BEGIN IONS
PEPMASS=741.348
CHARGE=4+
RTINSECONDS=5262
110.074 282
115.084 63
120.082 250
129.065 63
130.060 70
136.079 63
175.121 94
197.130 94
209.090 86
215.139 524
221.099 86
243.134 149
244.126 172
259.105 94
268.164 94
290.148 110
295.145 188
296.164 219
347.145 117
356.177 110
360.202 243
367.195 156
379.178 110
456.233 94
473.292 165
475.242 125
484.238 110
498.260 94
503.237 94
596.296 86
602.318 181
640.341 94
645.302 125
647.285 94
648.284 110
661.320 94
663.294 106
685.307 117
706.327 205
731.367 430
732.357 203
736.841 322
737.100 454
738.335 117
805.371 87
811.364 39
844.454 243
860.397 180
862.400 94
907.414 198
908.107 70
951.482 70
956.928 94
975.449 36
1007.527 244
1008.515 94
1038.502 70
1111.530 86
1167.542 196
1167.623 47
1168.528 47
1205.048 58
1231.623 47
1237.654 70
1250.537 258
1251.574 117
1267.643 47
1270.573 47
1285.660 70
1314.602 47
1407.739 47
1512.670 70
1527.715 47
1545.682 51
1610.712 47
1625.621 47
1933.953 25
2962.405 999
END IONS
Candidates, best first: {"EIAAFFAHVTHETGHM[+15.9949]C[+57.0215]YIEEIGGAR": 0.90}
Mods: oxidation on M16 and carbamidomethylation on C17; Elemental formula: C130H192N36O40S2; Calculated mass: 2961.3538 Da; Intensity explained: 47%; Backbone bonds with an ion: 12 of 25; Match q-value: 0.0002; Precursor neutral mass: 2961.363 Da; Order not fixed by the main ion series: E1-I2, A3-A7, H8-E12, T13-H15, G23-A25
Identified fragments: {"110.074": "immonium H", "120.082": "immonium F", "129.065": "int GA", "175.121": "y1", "215.139": "a2", "243.134": "b2", "290.148": "int AAF", "295.145": "int FF", "296.164": "b3-H2O", "360.202": "y4", "367.195": "b4-H2O", "473.292": "y5", "475.242": "int HVTH", "602.318": "y6", "731.367": "y7", "736.841": "precursor-H2O^4+", "737.100": "precursor-NH3^4+", "738.335": "y19^3+", "805.371": "y14^2+", "844.454": "y8", "907.414": "y24^3+", "1007.527": "y9", "1167.542": "y10", "1314.602": "y11"}

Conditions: The sample: organism: Hordeum vulgare; strain: Golden Promise; material: embryo; extract: phosphopeptide enrichment (HAMMOC, titania). The protease used was trypsin. Spectra from TripleTOF 5600.